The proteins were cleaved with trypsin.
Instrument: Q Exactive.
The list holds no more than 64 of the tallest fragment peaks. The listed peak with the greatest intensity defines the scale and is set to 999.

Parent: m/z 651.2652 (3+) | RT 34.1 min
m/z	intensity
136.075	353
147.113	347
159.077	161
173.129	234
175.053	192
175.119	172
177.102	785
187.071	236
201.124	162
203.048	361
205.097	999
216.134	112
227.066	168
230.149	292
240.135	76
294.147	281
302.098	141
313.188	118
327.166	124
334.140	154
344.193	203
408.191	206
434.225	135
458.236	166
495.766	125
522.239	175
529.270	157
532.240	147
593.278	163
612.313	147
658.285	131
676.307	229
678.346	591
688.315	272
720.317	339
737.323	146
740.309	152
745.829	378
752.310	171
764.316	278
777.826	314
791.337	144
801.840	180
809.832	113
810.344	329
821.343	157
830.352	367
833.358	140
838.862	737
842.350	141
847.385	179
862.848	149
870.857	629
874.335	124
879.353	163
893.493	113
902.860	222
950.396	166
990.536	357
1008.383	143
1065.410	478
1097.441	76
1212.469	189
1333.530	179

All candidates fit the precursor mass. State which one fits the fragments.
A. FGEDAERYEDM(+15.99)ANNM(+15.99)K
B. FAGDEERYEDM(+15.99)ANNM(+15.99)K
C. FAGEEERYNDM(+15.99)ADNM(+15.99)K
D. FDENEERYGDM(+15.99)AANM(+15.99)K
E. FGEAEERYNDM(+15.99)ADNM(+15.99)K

Chosen: A (FGEDAERYEDM(+15.99)ANNM(+15.99)K). The b and y ions that match come to 14 for A, 9 for B, 4 for C, 4 for D and 8 for E.

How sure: secure
Peak annotations: immonium Y (136.075), y1 (147.113), a2 (177.102), b2 (205.097), y2-CH4SO (230.149), y2 (294.147), int. GED (302.098), b3 (334.140), y3-CH4SO (344.193), y3 (408.191), y4-CH4SO (458.236), y4 (522.239), y5-CH4SO (529.270), y5 (593.278), y6-CH4SO (676.307), y12-CH4SO²⁺ (720.317), y6 (740.309), y12²⁺ (752.310), y13-CH4SO²⁺ (777.826), y7-CH4SO (791.337), y13²⁺ (809.832), y14-CH4SO²⁺ (842.350), y15-CH4SO²⁺ (870.857), y14²⁺ (874.335), y15²⁺ (902.860), b8-H2O (950.396), b9 (1097.441), b10 (1212.469)